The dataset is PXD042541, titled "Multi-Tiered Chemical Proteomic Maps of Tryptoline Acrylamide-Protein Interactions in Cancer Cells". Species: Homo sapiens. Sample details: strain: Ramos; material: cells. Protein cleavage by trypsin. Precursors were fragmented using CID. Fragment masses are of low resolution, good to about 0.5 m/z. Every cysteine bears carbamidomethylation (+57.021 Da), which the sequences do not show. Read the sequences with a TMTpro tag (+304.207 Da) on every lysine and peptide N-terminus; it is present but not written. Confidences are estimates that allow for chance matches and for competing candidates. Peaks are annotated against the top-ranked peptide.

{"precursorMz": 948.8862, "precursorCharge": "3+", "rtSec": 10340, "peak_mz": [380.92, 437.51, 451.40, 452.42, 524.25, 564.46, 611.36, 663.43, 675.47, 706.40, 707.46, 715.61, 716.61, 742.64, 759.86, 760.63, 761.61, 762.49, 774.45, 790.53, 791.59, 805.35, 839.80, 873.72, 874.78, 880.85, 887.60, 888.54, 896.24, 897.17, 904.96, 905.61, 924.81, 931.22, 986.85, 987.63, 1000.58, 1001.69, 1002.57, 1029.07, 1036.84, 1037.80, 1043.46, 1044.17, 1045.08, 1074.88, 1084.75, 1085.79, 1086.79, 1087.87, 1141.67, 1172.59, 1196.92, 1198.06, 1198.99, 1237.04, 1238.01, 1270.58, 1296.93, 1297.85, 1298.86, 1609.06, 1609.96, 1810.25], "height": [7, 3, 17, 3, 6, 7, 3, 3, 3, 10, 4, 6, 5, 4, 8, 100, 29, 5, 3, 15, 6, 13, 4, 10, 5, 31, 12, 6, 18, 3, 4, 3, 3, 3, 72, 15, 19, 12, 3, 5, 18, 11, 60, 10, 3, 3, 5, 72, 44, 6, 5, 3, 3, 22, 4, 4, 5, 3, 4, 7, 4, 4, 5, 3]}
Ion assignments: 451.40 = y(1), 564.46 = y(2), 663.43 = y(3), 760.63 = y(4), 380.92 = y(4)^2, 873.72 = y(5), 437.51 = y(5)^2, 1036.84 = y(6), 1237.04 = y(8), 880.85 = y(13)^2, 790.53 = b(4), 887.60 = b(5), 1085.79 = b(7), 1297.85 = b(9), 1609.06 = b(12), 805.35 = b(12)^2, 986.85 = b(15)^2, 1043.46 = b(16)^2, 1198.06 = b(19)^2, 742.64 = y(4)-H2O, 896.24 = b(14)-H2O^2, 452.42 = y(1) isotope, 761.61 = y(4) isotope, 791.59 = b(4) isotope, 874.78 = y(5) isotope, 888.54 = b(5) isotope, 1037.80 = y(6) isotope, 1086.79 = b(7) isotope, 1298.86 = b(9) isotope
Leading candidate: DLQEPVVPDPDVSIYLPVLK [0.99]
Molecular formula: C120[13C]14H216N24[15N]4O38 | Monoisotopic mass: 2843.6181 Da | Error: +6.5 ppm | Share of listed intensity explained: 76% | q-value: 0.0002 | Source protein: Checkpoint protein HUS1 (HUS1, O60921) | Location: 145-164 | Protein's organism: Homo sapiens | Measured neutral mass: 2843.637 Da | Order taken from the database: D1-E4, P8-D9, P10-V12, S13-I14